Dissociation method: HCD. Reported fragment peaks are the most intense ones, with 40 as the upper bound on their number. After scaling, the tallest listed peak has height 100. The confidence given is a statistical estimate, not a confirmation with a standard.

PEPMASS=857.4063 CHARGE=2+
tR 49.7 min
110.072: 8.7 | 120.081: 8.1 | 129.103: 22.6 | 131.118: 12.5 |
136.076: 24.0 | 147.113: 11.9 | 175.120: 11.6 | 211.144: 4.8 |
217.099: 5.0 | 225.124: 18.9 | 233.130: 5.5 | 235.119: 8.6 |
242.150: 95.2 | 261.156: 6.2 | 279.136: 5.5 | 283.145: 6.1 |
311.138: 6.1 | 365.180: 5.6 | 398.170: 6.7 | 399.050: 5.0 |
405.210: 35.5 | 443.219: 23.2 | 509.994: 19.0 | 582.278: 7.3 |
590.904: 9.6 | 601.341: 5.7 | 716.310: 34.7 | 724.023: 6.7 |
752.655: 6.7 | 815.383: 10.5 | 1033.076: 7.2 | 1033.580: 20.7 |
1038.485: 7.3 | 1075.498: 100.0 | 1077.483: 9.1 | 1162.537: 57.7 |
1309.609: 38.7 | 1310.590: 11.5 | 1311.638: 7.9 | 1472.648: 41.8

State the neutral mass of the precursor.
The neutral mass is 1712.798 Da, from (m/z − 1.00728) × 2.

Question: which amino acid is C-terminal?
Arginine, R.

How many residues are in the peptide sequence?
14 amino acid residues.

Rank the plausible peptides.
1. IQYFSPYVSADMHR (99%)

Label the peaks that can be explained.
1075.498 y9, 242.150 b2, 1162.537 y10, 1472.648 y12, 1309.609 y11, 405.210 b3, 716.310 y6, 136.076 immonium Y, 443.219 y3, 225.124 b2-NH3, 175.120 y1, 815.383 y7, 110.072 immonium H, 120.081 immonium F, 398.170 internal YFS, 311.138 internal YF, 283.145 internal YF-CO

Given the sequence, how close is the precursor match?
The theoretical m/z is 857.4063, which gives an error of 0.0 ppm.